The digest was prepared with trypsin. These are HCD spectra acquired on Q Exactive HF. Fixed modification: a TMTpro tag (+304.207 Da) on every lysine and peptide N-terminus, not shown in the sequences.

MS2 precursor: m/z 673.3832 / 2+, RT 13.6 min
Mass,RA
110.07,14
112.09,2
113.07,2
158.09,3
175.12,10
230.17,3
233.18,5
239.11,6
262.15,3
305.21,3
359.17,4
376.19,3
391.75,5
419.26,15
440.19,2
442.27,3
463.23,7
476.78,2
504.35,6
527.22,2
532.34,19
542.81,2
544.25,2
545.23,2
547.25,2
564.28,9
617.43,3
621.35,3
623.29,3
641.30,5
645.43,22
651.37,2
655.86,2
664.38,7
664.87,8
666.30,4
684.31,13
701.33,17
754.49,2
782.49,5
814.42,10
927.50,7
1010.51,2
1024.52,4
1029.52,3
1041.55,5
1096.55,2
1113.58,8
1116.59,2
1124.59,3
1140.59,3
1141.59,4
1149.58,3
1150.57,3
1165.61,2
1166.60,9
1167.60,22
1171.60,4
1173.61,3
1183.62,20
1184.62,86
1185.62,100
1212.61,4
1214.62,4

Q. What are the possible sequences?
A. NLIHTSNSR
Confidence in the match: secure, 99%

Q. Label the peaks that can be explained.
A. y1 175.12; y2 262.15; y3 376.19; y4 463.23; y5 564.28; y6 701.33; y7 814.42; y8 927.50; b1 419.26; b2 532.34; b3 645.43; b4 782.49; b4²⁺ 391.75; b5²⁺ 442.27; b7²⁺ 542.81; y1-NH3 158.09; y3-NH3 359.17; y5-NH3 547.25; y6-NH3 684.31; b6-H2O²⁺ 476.78; a2 504.35; a3 617.43; a4 754.49; precursor-H2O²⁺ 664.38; precursor-NH3²⁺ 664.87; internal HTSN 440.19; imm H 110.07; imm R-NH3 112.09; intact tag 305.21

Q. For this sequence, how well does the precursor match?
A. That is an error of +6.2 ppm, since the calculated m/z is 673.3790.

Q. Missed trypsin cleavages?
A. None present.

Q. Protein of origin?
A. Basement membrane-specific heparan sulfate proteoglycan core protein (Hspg2, Q05793), residues 1749 to 1757.

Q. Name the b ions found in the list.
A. b1, b2, b3, b4, b5 and b7.